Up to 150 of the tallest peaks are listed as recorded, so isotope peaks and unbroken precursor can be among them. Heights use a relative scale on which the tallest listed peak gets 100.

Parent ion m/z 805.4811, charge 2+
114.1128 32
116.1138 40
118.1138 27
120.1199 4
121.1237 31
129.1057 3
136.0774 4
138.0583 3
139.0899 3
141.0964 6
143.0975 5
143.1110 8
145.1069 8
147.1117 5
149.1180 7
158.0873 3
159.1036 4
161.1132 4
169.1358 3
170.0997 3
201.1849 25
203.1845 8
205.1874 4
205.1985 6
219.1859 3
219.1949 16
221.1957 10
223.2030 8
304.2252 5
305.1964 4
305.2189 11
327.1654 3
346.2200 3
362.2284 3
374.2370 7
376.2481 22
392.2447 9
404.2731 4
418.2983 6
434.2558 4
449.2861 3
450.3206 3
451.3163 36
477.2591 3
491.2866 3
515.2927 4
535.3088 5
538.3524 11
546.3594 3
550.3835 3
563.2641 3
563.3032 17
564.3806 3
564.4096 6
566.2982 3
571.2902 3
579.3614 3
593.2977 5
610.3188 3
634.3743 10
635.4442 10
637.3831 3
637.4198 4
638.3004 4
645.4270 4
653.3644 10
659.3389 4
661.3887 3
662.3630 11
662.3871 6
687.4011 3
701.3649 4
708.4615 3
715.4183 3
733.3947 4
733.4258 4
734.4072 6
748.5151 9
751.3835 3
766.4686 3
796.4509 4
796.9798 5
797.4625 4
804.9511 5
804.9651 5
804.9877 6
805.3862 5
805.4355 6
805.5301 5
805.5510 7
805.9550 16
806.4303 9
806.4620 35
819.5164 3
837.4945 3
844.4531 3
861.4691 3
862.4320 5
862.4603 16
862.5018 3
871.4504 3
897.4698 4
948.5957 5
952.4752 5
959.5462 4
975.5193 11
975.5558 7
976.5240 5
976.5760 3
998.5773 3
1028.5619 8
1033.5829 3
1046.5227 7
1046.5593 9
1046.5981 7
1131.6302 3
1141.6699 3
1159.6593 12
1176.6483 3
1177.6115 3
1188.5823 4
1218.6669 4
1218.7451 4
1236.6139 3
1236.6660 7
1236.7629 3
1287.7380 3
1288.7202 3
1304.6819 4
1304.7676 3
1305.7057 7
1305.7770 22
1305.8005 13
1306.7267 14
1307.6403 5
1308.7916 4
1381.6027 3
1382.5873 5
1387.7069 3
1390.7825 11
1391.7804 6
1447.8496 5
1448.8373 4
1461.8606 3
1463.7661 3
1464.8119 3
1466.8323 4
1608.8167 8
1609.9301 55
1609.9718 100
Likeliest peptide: [+304.2054]-SGNVAELALK[+304.2054]
ID confidence: near certain
Other contenders: -
Modified residues: an iTRAQ 8-plex tag on the N-terminus and an iTRAQ 8-plex tag on K10 | Molecular formula: C57[13C]14H124N18[15N]2O21 | Share of listed intensity explained: 33% | Protein match: Nuclear autoantigenic sperm protein (NASP, A0ABI8A0V1) | Order not fixed by the main ion series: G2-N3
Fragment annotation:
114.11,tag reporter
116.11,tag reporter
118.11,tag reporter
120.12,tag reporter
392.24,b1
451.32,y1
535.31,a3
563.30,b3
564.41,y2
635.44,y3
662.39,b4
715.42,b5-H2O
733.43,b5
748.52,y4
796.98,parent-NH3++
844.45,b6-H2O
862.46,b6
948.60,y6
975.56,b7
1028.56,b8-H2O
1046.56,b8
1141.67,b9-H2O
1159.66,b9
1218.75,y9
1609.97,parent

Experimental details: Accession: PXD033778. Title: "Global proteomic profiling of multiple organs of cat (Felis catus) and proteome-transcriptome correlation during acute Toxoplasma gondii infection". In terms of species, the sample is from Felis catus. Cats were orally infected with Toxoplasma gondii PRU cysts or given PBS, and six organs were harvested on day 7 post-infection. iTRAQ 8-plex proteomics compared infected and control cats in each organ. Enzyme: trypsin. Recorded on TripleTOF 5600.